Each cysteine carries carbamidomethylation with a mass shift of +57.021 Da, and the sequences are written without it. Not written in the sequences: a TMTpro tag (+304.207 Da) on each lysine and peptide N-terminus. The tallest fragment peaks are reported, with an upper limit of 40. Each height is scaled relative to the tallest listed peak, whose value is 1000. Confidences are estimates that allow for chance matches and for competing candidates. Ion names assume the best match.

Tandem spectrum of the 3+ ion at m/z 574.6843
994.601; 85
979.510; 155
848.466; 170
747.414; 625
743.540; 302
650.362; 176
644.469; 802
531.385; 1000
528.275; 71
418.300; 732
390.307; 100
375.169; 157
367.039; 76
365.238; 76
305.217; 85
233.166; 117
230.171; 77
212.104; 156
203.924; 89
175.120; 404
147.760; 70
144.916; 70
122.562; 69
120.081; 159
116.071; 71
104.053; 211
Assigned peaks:
- 104.053: immonium M
- 175.120: y1
- 212.104: int PN
- 305.217: cleaved tag
- 375.169: int PNY
- 390.307: a1
- 418.300: b1
- 531.385: b2
- 644.469: b3
- 650.362: y5
- 743.540: b4
- 747.414: y6
- 848.466: y7
- 979.510: y8
Sequences that fit:
- LIIVMTPNYVVR (confidence 0.99)
Mods: only the fixed ones
Molecular formula: C74[13C]7H137N17[15N]2O19S
Theoretical neutral mass: 1721.0234 Da
Precursor mass error: +4.4 ppm
Intensity explained: 83%
Protein: Interleukin-1 receptor accessory protein-like 1 (Il1rapl1, P59823)
Position in protein: 472-483

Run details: This one is from Mus musculus. Conditions of this sample: material: medial prefrontal cortex. Digest: trypsin. What were the spectra measured on? Orbitrap Fusion Lumos.